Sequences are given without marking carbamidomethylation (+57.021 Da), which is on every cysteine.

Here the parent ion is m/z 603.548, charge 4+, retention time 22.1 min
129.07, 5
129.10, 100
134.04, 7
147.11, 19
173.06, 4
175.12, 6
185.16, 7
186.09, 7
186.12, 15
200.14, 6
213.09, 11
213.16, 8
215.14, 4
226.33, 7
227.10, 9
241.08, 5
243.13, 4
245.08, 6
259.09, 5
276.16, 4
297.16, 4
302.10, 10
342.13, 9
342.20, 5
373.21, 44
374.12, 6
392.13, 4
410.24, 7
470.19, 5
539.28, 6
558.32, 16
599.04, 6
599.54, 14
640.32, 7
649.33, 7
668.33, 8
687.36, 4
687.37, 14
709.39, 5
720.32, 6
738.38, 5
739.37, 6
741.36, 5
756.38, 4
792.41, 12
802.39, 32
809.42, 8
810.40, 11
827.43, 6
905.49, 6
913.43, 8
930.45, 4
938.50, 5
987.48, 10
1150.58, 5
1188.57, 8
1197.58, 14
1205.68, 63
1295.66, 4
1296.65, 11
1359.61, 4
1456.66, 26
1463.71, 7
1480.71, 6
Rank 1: QGKLEEAAKPDEQGQDEGKPEK [99%]
Modifications: none
Explained intensity: 71%
Cleavages seen: 13 of 21
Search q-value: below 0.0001
Source protein: Transcription elongation factor A like 3 (Tceal6, M0RBL8)
Position in protein: 45-66
Organism: Rattus norvegicus
Observed mass: 2410.163 Da
Order taken from the database: Q1-G2, K3-A8, D11-E12, G18-K19
Assignments:
y1-18: 129.10
y1: 147.11
b2: 186.09
internal-GK: 186.12
internal-AK: 200.14
internal-PD: 213.09
internal-LE-28: 215.14
internal-PE: 227.10
internal-EE-18: 241.08
internal-LE: 243.13
internal-DE: 245.08
internal-EE: 259.09
y2: 276.16
b3-17: 297.16
internal-DEG: 302.10
internal-PDE: 342.13
y3: 373.21
b4-17: 410.24
internal-PDEQ: 470.19
b5-17: 539.28
y5: 558.32
prec-18^4: 599.04
b12-17^2: 640.32
b6-17: 668.33
y6: 687.37
y13-17^2: 720.32
b7-18: 738.38
b7-17: 739.37
b14^2: 741.36
y7: 802.39
b8-18: 809.42
b8-17: 810.40
b8: 827.43
y8-17: 913.43
y8: 930.45
b9-17: 938.50
y9: 987.48
b11-17: 1150.58
b12: 1296.65
y12: 1359.61
y13: 1456.66
b14-18: 1463.71

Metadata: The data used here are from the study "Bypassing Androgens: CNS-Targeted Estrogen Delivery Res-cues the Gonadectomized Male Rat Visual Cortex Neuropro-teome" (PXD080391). Sample origin: Rattus norvegicus. Digestion: trypsin. The mass spectrometer used for acquisition was Orbitrap Exploris 480.